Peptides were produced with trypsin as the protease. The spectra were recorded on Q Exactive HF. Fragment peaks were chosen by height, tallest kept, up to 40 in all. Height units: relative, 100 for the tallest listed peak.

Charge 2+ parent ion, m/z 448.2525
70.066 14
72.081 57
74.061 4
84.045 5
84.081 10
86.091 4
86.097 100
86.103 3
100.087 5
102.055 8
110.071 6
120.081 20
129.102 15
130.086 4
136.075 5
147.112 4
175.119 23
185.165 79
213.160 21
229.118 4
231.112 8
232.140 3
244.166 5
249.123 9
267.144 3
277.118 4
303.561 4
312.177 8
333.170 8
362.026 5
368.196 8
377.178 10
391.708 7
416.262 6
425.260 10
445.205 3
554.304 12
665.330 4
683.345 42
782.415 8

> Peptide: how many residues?
The peptide is 7 residues long.

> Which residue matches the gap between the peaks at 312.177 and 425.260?
Gap 113.083: leucine or isoleucine (L/I), residue mass 113.084.

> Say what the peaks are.
imm V	72.081
imm E-H2O	84.045
imm L/I	86.097
imm E	102.055
imm H	110.071
y1	175.119
a2	185.165
b2	213.160
y2	312.177
y5-H2O(2+)	333.170
y3	425.260
y4	554.304
y5-H2O	665.330
y5	683.345

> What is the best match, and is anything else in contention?
VIEELHR
Probability: 90%
Not ruled out: n/a

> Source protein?
Phosphatase and actin regulator (PHACTR3, A0AAA9TI87), residues 313 to 319.

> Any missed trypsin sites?
None.

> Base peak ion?
What appears at m/z 86.097 is imm L/I, namely the immonium ion of leucine or isoleucine.